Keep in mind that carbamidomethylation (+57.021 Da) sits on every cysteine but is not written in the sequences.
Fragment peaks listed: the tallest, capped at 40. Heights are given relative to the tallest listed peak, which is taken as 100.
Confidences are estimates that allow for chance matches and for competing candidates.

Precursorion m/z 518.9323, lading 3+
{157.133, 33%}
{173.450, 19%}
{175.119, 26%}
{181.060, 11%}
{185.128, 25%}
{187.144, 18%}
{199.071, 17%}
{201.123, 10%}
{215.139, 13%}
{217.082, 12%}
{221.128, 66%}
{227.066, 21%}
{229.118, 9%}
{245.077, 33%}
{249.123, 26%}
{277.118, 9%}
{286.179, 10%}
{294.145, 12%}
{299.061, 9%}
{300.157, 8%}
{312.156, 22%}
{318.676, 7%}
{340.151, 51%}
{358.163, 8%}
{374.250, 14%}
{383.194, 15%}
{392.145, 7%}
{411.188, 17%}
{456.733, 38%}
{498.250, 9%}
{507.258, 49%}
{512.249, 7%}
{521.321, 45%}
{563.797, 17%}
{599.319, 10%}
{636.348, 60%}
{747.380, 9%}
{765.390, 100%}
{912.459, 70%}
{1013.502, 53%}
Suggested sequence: EDLALTFEDFAKR (confident, 99%)
PTMs: none
Chemical formula: C70H107N17O23
Theoretical neutral mass: 1553.7726 Da
Precursor mass error: +1.6 ppm
Matched intensity: 90%
Backbone bonds with an ion: 10 of 12
From protein: ABC transporter, solute-binding protein (HMPREF0397_0121, D5RA86)
Residues: 156-168
Order not shown by the fragments: E1-D2, A11-K12
Annotated peaks: y1 at 175.119; y3 at 374.250; y4 at 521.321; y5 at 636.348; y5²⁺ at 318.676; y6 at 765.390; y6²⁺ at 383.194; y7 at 912.459; y7²⁺ at 456.733; y8 at 1013.502; y8²⁺ at 507.258; y9²⁺ at 563.797; y10²⁺ at 599.319; b2 at 245.077; b3 at 358.163; y6-H2O at 747.380; y8-H2O²⁺ at 498.250; b2-H2O at 227.066; b3-H2O at 340.151; b4-H2O at 411.188; a2 at 217.082; int(LA-CO) at 157.133; int(LA) at 185.128; int(LT-CO) at 187.144; int(DL-CO) at 201.123; int(LT) at 215.139; int(TF-CO) at 221.128; int(DL) at 229.118; int(TF) at 249.123; int(FE) at 277.118; int(ALT) at 286.179; int(DLA) at 300.157; int(FED) at 392.145

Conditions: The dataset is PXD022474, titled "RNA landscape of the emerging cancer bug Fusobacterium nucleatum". Sample source (organism): Fusobacterium nucleatum subsp. nucleatum ATCC 23726. Conditions of this sample: strain: ATCC 23726. Enzymatic digestion was performed using trypsin. Tandem mass spectra were obtained on Orbitrap Fusion by means of HCD fragmentation.